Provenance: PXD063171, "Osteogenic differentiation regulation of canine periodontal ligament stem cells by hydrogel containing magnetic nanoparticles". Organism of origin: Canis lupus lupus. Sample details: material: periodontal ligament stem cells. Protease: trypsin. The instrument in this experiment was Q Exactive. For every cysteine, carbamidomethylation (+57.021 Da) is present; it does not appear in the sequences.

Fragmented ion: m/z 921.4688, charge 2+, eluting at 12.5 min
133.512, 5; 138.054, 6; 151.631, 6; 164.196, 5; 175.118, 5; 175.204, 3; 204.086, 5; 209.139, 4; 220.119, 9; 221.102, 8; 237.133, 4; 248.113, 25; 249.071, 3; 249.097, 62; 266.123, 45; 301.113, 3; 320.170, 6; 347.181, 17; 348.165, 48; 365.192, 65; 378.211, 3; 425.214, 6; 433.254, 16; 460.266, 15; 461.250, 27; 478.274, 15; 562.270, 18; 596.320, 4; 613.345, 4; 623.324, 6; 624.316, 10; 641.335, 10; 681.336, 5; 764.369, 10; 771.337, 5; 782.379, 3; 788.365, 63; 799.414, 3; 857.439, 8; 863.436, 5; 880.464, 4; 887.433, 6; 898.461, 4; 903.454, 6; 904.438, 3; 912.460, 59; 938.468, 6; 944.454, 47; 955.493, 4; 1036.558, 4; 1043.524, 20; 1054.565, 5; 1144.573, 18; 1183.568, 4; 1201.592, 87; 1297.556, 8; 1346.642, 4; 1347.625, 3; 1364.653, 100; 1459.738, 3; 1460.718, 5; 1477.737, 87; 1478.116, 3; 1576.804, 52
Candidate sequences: {"QHVIYGTVGVPEHSYR": "confident, 99%"}
Modified residues: none; Molecular formula: C83H124N24O24; Calculated monoisotopic mass: 1840.9220 Da; Intensity explained: 90%; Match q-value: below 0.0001; Protein match: Thy-1 membrane glycoprotein (THY1, A0A8C0Z1H7); Protein positions: 60-75
Peak assignments:
| m/z | ion |
|---|---|
| 175.12 | y1 |
| 209.14 | internal HV-CO |
| 237.13 | internal HV |
| 248.11 | b2-H2O |
| 249.10 | b2-NH3 |
| 266.12 | b2 |
| 320.17 | y2-H2O |
| 347.18 | b3-H2O |
| 348.17 | b3-NH3 |
| 365.19 | b3 |
| 425.21 | y3 |
| 460.27 | b4-H2O |
| 461.25 | b4-NH3 |
| 478.27 | b4 |
| 562.27 | y4 |
| 613.35 | a5 |
| 623.32 | b5-H2O |
| 624.32 | b5-NH3 |
| 641.34 | b5 |
| 681.34 | b6-NH3 |
| 771.34 | y6-NH3 |
| 782.38 | b7-NH3 |
| 788.37 | y6 |
| 799.41 | b7 |
| 857.44 | y15²⁺ |
| 880.46 | b8-H2O |
| 887.43 | y7 |
| 912.46 | p-H2O²⁺ |
| 938.47 | b9-NH3 |
| 944.45 | y8 |
| 955.49 | b9 |
| 1036.56 | b10-H2O |
| 1043.52 | y9 |
| 1054.57 | b10 |
| 1144.57 | y10 |
| 1183.57 | y11-H2O |
| 1201.59 | y11 |
| 1346.64 | y12-H2O |
| 1347.63 | y12-NH3 |
| 1364.65 | y12 |
| 1459.74 | y13-H2O |
| 1460.72 | y13-NH3 |
| 1477.74 | y13 |
| 1576.80 | y14 |